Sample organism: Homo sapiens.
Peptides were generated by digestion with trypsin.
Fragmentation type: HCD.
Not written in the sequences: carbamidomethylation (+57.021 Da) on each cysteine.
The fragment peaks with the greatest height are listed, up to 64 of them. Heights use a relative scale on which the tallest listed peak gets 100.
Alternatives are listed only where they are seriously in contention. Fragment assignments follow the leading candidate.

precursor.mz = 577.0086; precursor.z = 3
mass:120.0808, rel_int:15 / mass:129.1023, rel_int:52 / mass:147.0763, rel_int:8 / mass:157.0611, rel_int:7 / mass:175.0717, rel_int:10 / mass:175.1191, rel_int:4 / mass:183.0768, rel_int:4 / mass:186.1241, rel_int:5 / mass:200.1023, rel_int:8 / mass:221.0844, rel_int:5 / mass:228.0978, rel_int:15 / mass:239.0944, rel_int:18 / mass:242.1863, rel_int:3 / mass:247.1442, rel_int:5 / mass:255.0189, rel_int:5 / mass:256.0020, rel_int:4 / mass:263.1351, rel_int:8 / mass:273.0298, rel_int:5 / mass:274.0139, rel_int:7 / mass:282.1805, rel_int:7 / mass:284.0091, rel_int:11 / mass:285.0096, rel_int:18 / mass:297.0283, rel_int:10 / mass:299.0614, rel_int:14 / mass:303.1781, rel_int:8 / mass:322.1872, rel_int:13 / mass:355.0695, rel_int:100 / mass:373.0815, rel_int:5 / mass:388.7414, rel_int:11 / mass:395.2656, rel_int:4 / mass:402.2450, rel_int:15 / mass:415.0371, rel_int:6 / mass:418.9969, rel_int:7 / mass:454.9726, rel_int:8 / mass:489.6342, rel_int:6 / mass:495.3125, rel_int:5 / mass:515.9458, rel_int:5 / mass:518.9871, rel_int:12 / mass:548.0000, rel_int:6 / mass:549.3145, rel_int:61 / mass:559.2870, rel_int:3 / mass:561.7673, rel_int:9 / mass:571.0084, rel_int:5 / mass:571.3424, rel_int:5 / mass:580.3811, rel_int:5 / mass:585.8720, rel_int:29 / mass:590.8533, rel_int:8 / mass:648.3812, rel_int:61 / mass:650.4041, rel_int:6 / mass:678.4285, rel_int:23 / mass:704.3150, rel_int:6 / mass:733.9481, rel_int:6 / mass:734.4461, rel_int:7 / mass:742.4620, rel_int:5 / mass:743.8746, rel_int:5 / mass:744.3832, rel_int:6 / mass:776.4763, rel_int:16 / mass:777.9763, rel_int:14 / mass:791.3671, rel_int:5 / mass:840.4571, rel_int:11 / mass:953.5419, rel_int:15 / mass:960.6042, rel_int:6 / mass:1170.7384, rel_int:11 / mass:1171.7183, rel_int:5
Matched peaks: 120.0808: imm(F), 147.0763: a2, 157.0611: b2-H2O, 175.0717: b2, 175.1191: y1, 186.1241: internal GK, 200.1023: internal AQ, 228.0978: b3-H2O, 242.1863: internal LK, 247.1442: internal VF, 282.1805: internal PLA, 303.1781: y3, 388.7414: y7++, 395.2656: internal PLAL, 402.2450: y4, 495.3125: y14+++, 518.9871: y15+++, 548.0000: y16+++, 549.3145: y5, 559.2870: b6, 571.0084: prec-H2O+++, 571.3424: prec-H2O+++ isotope, 585.8720: y11++, 590.8533: b12++, 648.3812: y6, 678.4285: y13++, 733.9481: y14-NH3++, 734.4461: y14-NH3++ isotope, 742.4620: y14++, 776.4763: y7, 777.9763: y15++, 840.4571: b9, 953.5419: b10, 960.6042: y9, 1170.7384: y11
ID: SSAQGKPLALKVFVAGR
Est. probability: 99%
Mods: none
Calculated mass: 1728.0046 Da
Mass error: -0.4 ppm
Share of listed intensity explained: 55%
Bonds covered: 13 of 16
Species: Homo sapiens
Neutral mass: 1728.004 Da
Order taken from the database: G5-K6, P7-L8, A15-G16